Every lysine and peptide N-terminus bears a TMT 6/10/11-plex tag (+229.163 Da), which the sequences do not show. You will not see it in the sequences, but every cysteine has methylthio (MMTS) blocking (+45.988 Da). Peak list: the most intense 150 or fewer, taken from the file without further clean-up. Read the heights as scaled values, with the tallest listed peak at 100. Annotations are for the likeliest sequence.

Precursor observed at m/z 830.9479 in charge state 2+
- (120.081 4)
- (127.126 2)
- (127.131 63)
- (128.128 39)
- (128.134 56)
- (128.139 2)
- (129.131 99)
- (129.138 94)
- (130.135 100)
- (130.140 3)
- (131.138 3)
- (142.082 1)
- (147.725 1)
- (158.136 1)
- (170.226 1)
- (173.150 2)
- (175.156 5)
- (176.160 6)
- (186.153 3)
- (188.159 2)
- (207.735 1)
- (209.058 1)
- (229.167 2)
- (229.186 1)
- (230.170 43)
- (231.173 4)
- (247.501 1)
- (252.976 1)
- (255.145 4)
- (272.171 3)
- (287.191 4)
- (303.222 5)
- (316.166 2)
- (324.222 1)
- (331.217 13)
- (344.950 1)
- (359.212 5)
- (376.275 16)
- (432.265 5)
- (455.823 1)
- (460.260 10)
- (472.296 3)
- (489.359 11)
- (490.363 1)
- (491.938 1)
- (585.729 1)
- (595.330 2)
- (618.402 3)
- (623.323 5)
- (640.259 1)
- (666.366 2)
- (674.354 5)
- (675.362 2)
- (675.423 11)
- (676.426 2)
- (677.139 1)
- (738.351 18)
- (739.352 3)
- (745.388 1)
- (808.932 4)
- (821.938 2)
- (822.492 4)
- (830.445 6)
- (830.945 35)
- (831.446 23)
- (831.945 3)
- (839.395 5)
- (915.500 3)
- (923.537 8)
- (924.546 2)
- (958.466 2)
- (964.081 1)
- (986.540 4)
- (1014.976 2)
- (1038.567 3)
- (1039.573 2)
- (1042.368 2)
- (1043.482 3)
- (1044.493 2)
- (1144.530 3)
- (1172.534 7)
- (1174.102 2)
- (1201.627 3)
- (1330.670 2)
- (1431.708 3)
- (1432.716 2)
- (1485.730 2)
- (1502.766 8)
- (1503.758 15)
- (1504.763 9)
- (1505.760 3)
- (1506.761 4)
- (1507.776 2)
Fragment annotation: 130.135 = tag reporter, 129.131 = tag reporter, 129.138 = tag reporter, 127.131 = tag reporter, 128.134 = tag reporter, 230.170 = cleaved tag, 128.128 = tag reporter, 830.945 = parent²⁺, 831.446 = parent²⁺ M+1, 738.351 = b4, 376.275 = y1, 331.217 = b1, 489.359 = y2, 675.423 = y4, 460.260 = b2, 923.537 = y6, 1172.534 = b8, 303.222 = a1, 432.265 = a2, 839.395 = b5, 623.323 = b3, 120.081 = imm(F), 822.492 = y5, 231.173 = cleaved tag M+1, 739.352 = b4 M+1, 1144.530 = a8, 1043.482 = b7, 1201.627 = y8, 1038.567 = y7, 831.945 = parent²⁺ M+2, 130.140 = tag reporter, 131.138 = tag reporter, 618.402 = y3, 924.546 = y6 M+1, 595.330 = a3, 821.938 = parent-H2O²⁺, 128.139 = tag reporter, 676.426 = y4 M+1, 1039.573 = y7 M+1, 127.126 = tag reporter, 1044.493 = b7 M+1, 1330.670 = y9, 490.363 = y2 M+1
Putative peptide: TEYDTFGELK - 99%
Elemental formula: C70[13C]8H119N13[15N]2O24
Calculated mass: 1659.8761 Da
Share of listed intensity explained: 84%
Bonds covered: 9 of 9
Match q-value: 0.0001
Observed mass: 1659.881 Da
Stretches of unproven order: none

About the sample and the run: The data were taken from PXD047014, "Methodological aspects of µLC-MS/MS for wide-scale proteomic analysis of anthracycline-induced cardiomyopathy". Species: Oryctolagus cuniculus. Sample conditions: strain: New Zealand White; material: left ventricular myocardium; tmt channels: daunorubicin-treated and saline control, 3 animals each. Protease for the digest: trypsin. Instrument: Q Exactive (fragmentation by HCD).